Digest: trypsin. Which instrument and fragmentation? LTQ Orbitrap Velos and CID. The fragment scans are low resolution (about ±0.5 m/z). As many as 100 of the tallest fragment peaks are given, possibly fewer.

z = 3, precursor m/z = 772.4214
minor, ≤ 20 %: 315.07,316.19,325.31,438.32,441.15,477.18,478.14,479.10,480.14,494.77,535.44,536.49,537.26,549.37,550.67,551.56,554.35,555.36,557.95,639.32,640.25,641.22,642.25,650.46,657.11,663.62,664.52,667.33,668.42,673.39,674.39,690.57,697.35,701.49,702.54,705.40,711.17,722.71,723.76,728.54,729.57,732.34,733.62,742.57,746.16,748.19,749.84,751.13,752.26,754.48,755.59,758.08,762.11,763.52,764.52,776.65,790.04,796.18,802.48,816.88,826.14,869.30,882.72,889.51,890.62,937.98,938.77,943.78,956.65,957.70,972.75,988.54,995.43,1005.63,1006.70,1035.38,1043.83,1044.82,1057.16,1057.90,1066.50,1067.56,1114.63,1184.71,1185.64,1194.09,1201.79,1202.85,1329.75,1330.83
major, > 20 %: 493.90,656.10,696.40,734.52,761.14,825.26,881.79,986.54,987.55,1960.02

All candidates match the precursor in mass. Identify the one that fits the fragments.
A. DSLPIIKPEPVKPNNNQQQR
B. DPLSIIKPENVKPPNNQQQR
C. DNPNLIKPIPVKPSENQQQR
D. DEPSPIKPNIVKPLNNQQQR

C, peptide DNPNLIKPIPVKPSENQQQR.

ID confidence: confident, 99%
Assigned peaks: 696.40 is y18 3+; 986.54 is y8; 734.52 is y19 3+; 761.14 is y13 2+; 987.55 is y8 isotope; 881.79 is y15 2+; 825.26 is y14 2+; 493.90 is y8 2+; 656.10 is y11 2+; 1043.83 is y18 2+; 728.54 is y19-H2O 3+ or y19-NH3 3+; 667.33 is b6; 1201.79 is b11; 557.95 is y9 2+; 554.35 is b5; 889.51 is y7; 673.39 is y5; 1329.75 is b12; 1005.63 is b9; 1202.85 is b11 isotope; 650.46 is b6-NH3; 1330.83 is b12 isotope; 1114.63 is y9; 668.42 is b6 isotope; 890.62 is y7 isotope; 537.26 is b5-NH3; 1006.70 is b9 isotope; 802.48 is y6; 441.15 is b4; 555.36 is b5 isotope; 674.39 is y5 isotope